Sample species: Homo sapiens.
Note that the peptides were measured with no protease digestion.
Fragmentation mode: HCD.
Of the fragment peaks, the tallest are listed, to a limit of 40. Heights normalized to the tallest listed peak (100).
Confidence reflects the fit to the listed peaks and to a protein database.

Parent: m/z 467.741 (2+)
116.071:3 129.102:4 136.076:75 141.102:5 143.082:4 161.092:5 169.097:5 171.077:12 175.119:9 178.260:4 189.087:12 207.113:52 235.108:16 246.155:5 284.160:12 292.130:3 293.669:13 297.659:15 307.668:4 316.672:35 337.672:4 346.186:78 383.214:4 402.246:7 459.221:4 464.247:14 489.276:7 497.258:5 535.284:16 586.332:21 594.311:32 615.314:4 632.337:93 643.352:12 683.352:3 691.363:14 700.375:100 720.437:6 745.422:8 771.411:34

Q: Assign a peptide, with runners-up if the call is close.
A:
  YAGGPSGVAR (confidence 0.99)

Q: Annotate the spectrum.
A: y8 at 700.375; imm. Y at 136.076; a2 at 207.113; y9 at 771.411; y6 at 586.332; b2 at 235.108; y6²⁺ at 293.669; y7 at 643.352; y1 at 175.119; y5 at 489.276; y4 at 402.246; y2 at 246.155; y8-NH3 at 683.352; b3 at 292.130

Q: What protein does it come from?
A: Docking protein 3 (DOK3, Q7L591), residues 89 to 98.

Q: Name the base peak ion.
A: m/z 700.375, ion y8, the last 8 residues (GGPSGVAR), charge 1+.